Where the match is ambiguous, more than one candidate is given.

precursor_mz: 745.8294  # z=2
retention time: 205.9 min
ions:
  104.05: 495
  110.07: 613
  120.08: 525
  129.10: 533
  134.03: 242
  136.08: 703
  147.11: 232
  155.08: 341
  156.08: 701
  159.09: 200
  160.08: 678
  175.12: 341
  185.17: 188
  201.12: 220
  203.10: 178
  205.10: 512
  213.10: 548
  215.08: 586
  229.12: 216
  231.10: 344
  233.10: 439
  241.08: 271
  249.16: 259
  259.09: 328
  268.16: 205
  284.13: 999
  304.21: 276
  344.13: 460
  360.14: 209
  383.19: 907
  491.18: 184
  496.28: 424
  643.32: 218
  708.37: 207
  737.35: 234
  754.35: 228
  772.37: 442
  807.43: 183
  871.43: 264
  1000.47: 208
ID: MTEEEVEM[+15.9949]LVAGH, 99%
Modifications: oxidation on M8 | Monoisotopic mass: 1489.6429 Da | Intensity explained: 62% | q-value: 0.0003 | Precursor neutral mass: 1489.644 Da
Marked peaks:
104.05	immonium M
110.07	immonium H
156.08	y1
201.12	internal EV-CO
203.10	internal TE-CO
205.10	a2
213.10	y2
215.08	b2-H2O
229.12	internal EV
231.10	internal TE
233.10	b2
241.08	internal EE-H2O
259.09	internal EE
284.13	y3
344.13	b3-H2O
360.14	internal TEE
491.18	b4
496.28	y5
643.32	y6
708.37	y7-CH4SO
754.35	y7-H2O
772.37	y7
807.43	y8-CH4SO
871.43	y8
1000.47	y9

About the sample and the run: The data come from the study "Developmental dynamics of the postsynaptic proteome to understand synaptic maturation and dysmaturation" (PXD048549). Organisms in this study: Callithrix jacchus and Mus musculus. Conditions of this sample: health: normal; time: adult; extract: postsynaptic density fraction. Digested with trypsin. Acquisition: HCD on Q Exactive HF-X.